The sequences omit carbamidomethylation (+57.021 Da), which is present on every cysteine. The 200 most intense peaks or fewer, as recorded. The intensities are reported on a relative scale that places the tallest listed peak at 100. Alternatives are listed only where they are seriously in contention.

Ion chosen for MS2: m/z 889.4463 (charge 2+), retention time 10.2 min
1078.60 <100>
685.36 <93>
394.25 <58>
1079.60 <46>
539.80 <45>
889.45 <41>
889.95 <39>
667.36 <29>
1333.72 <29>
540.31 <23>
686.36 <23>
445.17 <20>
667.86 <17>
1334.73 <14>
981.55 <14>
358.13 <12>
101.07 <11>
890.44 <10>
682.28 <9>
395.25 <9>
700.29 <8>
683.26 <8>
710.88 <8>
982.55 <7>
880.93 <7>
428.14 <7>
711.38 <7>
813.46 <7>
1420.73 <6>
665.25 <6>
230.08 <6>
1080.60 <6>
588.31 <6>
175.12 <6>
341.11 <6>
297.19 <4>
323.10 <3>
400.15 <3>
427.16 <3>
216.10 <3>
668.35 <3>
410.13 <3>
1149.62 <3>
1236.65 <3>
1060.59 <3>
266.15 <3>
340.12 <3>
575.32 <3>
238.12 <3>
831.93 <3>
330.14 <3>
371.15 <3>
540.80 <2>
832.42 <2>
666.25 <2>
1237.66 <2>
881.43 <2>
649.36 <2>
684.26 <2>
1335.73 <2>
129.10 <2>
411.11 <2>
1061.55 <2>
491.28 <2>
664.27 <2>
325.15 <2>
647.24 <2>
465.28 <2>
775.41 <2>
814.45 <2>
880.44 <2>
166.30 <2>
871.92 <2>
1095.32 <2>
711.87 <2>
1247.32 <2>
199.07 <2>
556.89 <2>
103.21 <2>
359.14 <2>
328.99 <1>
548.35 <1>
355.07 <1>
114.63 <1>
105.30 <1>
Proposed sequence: N(deam)NQSPSAPPAKPPSTQR
Reliability: fairly high
Also possible: NN(deam)QSPSAPPAKPPSTQR [very low]
Positional isomers that this scan does not fully resolve.
Error: +1.4 ppm | Backbone bonds with an ion: 11 of 16 | From protein: A-kinase anchor protein 4 (AKAP4, Q5JQC9)
Matched peaks, taking the likeliest candidate:
- 1078.60: y10
- 685.36: y6
- 394.25: PPAK internal
- 1079.60: y10 isotope
- 539.80: y10^2+
- 889.45: prec^2+
- 889.95: prec^2+ isotope
- 667.36: y13^2+
- 1333.72: y13
- 540.31: y10^2+ isotope
- 686.36: y6 isotope
- 445.17: b4
- 667.86: y13^2+ isotope
- 1334.73: y13 isotope
- 981.55: y9
- 358.13: b3
- 101.07: Q immonium
- 682.28: b7-18
- 395.25: PPAK internal isotope
- 700.29: b7
- 683.26: b7-17
- 710.88: y14^2+
- 982.55: y9 isotope
- 880.93: prec-17^2+
- 428.14: b4-17
- 711.38: y14^2+ isotope
- 813.46: y7
- 230.08: b2
- 1080.60: y10 2nd isotope
- 588.31: y5
- 175.12: y1
- 341.11: b3-17
- 297.19: PAK internal
- 427.16: b4-18
- 216.10: QS internal
- 668.35: y6-17
- 1149.62: y11
- 1060.59: y10-18
- 266.15: APP internal
- 340.12: b3-18
- 575.32: y11^2+
- 831.93: y16^2+
- 330.14: a3
- 540.80: y10^2+ 2nd isotope
- 832.42: y16^2+ isotope
- 881.43: prec-17^2+ isotope
- 684.26: b7-17 isotope
- 1335.73: y13 2nd isotope
- 491.28: y9^2+
- 814.45: y7 isotope
- 880.44: prec-18^2+
- 359.14: b3 isotope

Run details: Origin (species): Homo sapiens. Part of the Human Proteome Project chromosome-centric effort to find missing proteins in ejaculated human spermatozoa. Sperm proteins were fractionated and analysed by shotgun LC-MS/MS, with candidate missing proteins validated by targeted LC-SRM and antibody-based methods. Recorded for this sample: material: ejaculated spermatozoa. Dissociation method: HCD.